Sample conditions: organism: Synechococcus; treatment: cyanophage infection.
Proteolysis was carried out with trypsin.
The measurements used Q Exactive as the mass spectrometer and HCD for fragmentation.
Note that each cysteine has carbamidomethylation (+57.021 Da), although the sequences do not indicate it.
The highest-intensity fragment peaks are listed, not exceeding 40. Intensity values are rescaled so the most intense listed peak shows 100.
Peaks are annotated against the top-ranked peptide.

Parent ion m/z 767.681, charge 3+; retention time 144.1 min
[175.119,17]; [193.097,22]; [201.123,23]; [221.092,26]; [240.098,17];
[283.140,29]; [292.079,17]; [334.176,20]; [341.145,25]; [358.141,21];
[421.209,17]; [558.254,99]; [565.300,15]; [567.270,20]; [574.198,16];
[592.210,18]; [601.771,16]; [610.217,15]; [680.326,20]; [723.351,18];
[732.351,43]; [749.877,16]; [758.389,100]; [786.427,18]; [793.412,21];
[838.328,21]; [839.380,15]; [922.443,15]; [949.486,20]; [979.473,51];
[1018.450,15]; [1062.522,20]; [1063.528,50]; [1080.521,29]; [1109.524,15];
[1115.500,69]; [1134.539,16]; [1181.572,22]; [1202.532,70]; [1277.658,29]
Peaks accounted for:
a(2) 201.12
PGQ internal 283.14
b(3)-H2O 358.14
y(5) 565.30
b(5)-H2O 592.21
b(5) 610.22
y(6) 680.33
y(14)-H2O^2 723.35
y(14)^2 732.35
y(7) 793.41
b(7) 838.33
y(8) 922.44
y(9) 979.47
y(10)-H2O 1062.52
y(10) 1080.52
y(11) 1181.57
Suggested sequence: EVM(ox)SM(ox)VEPGQTTGELDAFAEK (90%)
PTMs: oxidation on M3 and oxidation on M5; Formula: C96H153N23O38S2; Bonds covered: 9 of 20; Observed mass: 2300.021 Da; Order not shown by the fragments: E1-M5, V6-E7, P8-Q10, A17-K21